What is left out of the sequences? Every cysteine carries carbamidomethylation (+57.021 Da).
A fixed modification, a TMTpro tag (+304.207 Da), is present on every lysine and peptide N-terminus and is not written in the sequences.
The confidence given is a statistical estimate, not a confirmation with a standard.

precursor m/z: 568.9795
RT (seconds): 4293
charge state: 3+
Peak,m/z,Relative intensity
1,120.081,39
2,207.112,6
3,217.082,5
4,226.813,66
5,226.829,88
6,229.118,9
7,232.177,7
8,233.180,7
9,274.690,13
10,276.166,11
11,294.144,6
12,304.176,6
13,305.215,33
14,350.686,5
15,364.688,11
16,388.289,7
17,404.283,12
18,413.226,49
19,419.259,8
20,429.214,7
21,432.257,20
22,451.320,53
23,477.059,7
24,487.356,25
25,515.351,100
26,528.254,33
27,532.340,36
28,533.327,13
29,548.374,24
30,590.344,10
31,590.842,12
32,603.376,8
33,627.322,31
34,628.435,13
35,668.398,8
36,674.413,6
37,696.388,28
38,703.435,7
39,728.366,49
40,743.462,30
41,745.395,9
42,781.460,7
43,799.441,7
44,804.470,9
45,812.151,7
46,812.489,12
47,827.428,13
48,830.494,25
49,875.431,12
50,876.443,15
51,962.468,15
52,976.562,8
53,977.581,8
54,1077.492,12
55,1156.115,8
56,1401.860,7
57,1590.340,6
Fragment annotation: immonium F (120.081); y3^2 (207.112); internal-LD (229.118); y2 (276.166); cleaved tag (305.215); y6^2 (364.688); y3 (413.226); y7-18^2 (429.214); a2 (487.356); b2 (515.351); y4 (528.254); y5 (627.322); b3 (628.435); y6 (728.366); b4 (743.462); b5-18 (812.489); b5 (830.494); y7 (875.431); y8 (962.468); y9 (1077.492)
Proposed sequence: PLLDSFTVDHTR 99%
Modified residues: only the fixed ones; Calculated mass: 1703.9167 Da; Mass error: -0.0 ppm; Matched intensity: 48%; Backbone bonds with an ion: 9 of 11; Precursor neutral mass: 1703.917 Da

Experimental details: The proteins had been digested by trypsin. Spectrometer: Orbitrap Fusion Lumos.